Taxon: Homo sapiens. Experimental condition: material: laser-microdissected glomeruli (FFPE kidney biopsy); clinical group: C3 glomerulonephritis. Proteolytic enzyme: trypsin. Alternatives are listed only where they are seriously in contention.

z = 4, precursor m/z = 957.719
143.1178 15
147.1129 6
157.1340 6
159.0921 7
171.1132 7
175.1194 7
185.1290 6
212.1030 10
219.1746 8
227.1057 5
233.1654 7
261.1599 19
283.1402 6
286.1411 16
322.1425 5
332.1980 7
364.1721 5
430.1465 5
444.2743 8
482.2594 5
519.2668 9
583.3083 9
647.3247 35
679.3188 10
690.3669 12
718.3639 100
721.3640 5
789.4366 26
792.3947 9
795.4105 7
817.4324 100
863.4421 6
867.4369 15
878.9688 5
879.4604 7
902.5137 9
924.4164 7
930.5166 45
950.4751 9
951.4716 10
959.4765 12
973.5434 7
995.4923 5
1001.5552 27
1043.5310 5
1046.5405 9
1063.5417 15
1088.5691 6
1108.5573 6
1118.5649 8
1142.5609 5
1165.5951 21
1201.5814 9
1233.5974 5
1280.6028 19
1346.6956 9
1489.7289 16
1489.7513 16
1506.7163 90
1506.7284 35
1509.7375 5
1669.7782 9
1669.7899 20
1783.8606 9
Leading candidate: RNTFQAVLASSDSSSYAIFLYPEDGLQFHTTFSK, 99%
Share of listed intensity explained: 66%; Bond coverage: 15 of 33; Measured neutral mass: 3826.847 Da
Peak identities: 143.1178 [int(AV-CO)], 147.1129 [y1], 157.1340 [int(LA-CO)], 171.1132 [int(AV)], 185.1290 [int(LA)], 233.1654 [int(IF-CO)], 261.1599 [int(IF)], 286.1411 [int(DGL)], 332.1980 [int(AIF)], 482.2594 [y4], 519.2668 [b4], 583.3083 [y5], 647.3247 [b5], 690.3669 [a6], 718.3639 [b6], 789.4366 [a7], 817.4324 [b7], 867.4369 [y7], 902.5137 [a8], 930.5166 [b8], 995.4923 [y8], 1001.5552 [b9], 1088.5691 [b10], 1165.5951 [y10], 1201.5814 [b22-NH3++], 1506.7163 [y13], 1669.7899 [y14]